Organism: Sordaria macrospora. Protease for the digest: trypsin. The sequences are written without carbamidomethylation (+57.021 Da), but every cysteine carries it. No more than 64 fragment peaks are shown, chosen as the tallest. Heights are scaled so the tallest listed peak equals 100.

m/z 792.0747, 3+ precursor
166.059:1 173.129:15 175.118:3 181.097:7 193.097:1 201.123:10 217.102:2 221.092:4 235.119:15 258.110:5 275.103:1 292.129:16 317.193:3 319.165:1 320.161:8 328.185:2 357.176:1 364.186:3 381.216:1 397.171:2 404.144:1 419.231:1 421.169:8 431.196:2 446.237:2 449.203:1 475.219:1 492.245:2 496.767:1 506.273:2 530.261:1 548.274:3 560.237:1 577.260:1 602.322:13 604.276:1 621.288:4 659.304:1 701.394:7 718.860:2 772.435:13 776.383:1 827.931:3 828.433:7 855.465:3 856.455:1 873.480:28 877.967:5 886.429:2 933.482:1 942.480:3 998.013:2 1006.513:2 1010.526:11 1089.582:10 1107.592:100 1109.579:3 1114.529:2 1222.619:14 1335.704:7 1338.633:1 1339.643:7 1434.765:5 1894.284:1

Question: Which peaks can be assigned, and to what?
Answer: 173.129 is a(2); 175.118 is y(1); 193.097 is internal GY-CO; 201.123 is b(2); 221.092 is internal GY; 235.119 is internal PH; 258.110 is internal QE; 292.129 is internal YQ; 317.193 is y(3); 320.161 is internal VGY; 328.185 is internal VLD; 357.176 is internal QEV; 364.186 is b(3); 419.231 is internal VGYV; 421.169 is internal YQE; 446.237 is y(4); 449.203 is internal EVGY; 475.219 is b(4)-NH3; 492.245 is b(4); 496.767 is y(10)-H2O^2; 506.273 is internal PHTAV; 602.322 is y(6); 621.288 is b(5); 701.394 is y(7); 772.435 is y(8); 827.931 is y(16)^2; 855.465 is y(9)-H2O; 856.455 is y(9)-NH3; 873.480 is y(9); 933.482 is y(18)-NH3^2; 1089.582 is y(11)-H2O; 1107.592 is y(11); 1222.619 is y(12); 1335.704 is y(13); 1434.765 is y(14)

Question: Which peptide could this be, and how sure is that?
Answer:
1. SLYQEVGYVLDPHTAVGVEAAR - firm

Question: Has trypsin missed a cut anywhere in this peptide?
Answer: The peptide contains none.

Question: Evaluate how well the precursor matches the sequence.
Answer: The theoretical m/z is 792.0728, which gives an error of +2.4 ppm.

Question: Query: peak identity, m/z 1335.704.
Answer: m/z 1335.704 is labelled y(13), which refers to the last 13 residues (LDPHTAVGVEAAR), charge 1+.

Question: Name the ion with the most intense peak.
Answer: m/z 1107.592: y(11), the last 11 residues (PHTAVGVEAAR), charge 1+.